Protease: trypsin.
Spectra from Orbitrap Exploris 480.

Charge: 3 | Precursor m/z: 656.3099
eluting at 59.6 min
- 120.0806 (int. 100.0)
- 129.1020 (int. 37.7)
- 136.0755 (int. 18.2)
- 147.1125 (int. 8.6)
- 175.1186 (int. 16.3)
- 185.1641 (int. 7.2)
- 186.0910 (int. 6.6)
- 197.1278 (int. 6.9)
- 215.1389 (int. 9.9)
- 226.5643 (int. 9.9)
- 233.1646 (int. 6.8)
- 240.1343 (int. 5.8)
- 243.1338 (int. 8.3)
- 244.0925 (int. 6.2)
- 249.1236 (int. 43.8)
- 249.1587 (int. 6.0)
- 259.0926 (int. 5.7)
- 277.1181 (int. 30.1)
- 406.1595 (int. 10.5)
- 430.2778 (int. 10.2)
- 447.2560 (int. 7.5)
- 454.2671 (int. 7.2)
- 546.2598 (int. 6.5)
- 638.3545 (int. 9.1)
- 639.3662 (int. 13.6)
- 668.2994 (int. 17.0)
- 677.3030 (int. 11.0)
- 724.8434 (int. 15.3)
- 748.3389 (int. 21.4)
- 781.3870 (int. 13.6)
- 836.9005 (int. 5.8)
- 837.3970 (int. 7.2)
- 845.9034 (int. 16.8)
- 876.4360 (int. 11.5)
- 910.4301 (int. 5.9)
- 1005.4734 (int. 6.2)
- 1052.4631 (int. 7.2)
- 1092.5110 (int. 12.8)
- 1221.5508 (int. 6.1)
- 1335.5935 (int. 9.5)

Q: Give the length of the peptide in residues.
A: A total of 16 residues.

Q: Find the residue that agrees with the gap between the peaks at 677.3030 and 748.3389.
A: With a residue mass of 71.0371, alanine (A) matches the gap of 71.0359.

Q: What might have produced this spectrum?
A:
- FEELLNESEKAMEQNR, probability 99%

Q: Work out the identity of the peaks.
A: 120.0806: Imm-F, 175.1186: y1, 215.1389: int. EL-CO, 243.1338: int. EL, 244.0925: int. NE, 249.1236: a2, 259.0926: int. EE, 277.1181: b2, 406.1595: b3, 546.2598: y4, 668.2994: y11++, 677.3030: y5, 724.8434: y12++, 748.3389: y6, 781.3870: y13++, 836.9005: y14-H2O++, 837.3970: y14-NH3++, 845.9034: y14++, 876.4360: y7, 910.4301: y15++, 1005.4734: y8, 1092.5110: y9, 1221.5508: y10, 1335.5935: y11

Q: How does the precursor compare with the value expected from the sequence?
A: That is an error of -1.2 ppm, since the calculated m/z is 656.3107.

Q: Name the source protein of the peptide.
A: (E)-4-hydroxy-3-methyl-but-2-enyl pyrophosphate reductase (Ferpe_1885, H9UEJ1), residues 317 to 332.

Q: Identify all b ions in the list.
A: b2 and b3.

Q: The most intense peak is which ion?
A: mz=120.0806; ion=Imm-F; description=the immonium ion of phenylalanine